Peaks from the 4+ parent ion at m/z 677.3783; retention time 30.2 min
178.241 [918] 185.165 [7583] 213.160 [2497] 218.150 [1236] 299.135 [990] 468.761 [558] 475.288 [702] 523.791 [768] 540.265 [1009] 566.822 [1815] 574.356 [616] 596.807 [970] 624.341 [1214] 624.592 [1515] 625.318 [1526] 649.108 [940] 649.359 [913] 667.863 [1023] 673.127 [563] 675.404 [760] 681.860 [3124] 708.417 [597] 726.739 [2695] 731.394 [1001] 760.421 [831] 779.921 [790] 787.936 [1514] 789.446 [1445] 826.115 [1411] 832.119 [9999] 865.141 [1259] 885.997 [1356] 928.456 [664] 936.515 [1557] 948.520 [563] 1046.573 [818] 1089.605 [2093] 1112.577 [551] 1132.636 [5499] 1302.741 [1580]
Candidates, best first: {"LVGGTTPGKGGQTHLGLPVFNTVKEAK": 0.99}
Modified residues: none | Chemical formula: C121H200N34O36 | Calculated monoisotopic mass: 2705.4864 Da | Precursor error: -0.9 ppm | Matched intensity: 78% | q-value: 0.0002 | Protein's organism: Homo sapiens | Measured neutral mass: 2705.484 Da | Order taken from the database: G3-T5, P7-K9, G10-H14, P18-V19, K24-E25, A26-K27
Annotation:
- y_25 3+, 832.119
- a_2, 185.165
- y_10, 1132.636
- y_21 3+, 726.739
- b_2, 213.160
- y_21 2+, 1089.605
- y_10 2+, 566.822
- y_12, 1302.741
- y_8, 936.515
- y_25 4+ isotope, 624.592
- b_17 2+, 787.936
- y_7, 789.446
- b_19 2+, 885.997
- y_26 3+, 865.141
- y_2, 218.150
- y_25 4+, 624.341
- b_16 2+, 731.394
- y_26 4+, 649.108
- y_26 4+ isotope, 649.359
- y_22 3+, 760.421
- y_6, 675.404
- y_4, 475.288
- y_5, 574.356
- y_13 2+, 708.417
- y_18 2+, 948.520
- precursor-NH3 4+, 673.127
- y_8 2+, 468.761

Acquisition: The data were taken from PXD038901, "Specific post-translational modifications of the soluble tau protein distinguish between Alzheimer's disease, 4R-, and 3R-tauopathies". Biological source: Homo sapiens. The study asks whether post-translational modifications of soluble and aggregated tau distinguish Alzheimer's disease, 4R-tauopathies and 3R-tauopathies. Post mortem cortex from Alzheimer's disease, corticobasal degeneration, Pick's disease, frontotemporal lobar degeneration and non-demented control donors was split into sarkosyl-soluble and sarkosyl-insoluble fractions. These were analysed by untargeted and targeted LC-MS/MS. Experimental condition: material: post mortem brain cortex. The proteins underwent trypsin digestion. Mass spectrometer Orbitrap Fusion Lumos, fragmentation HCD.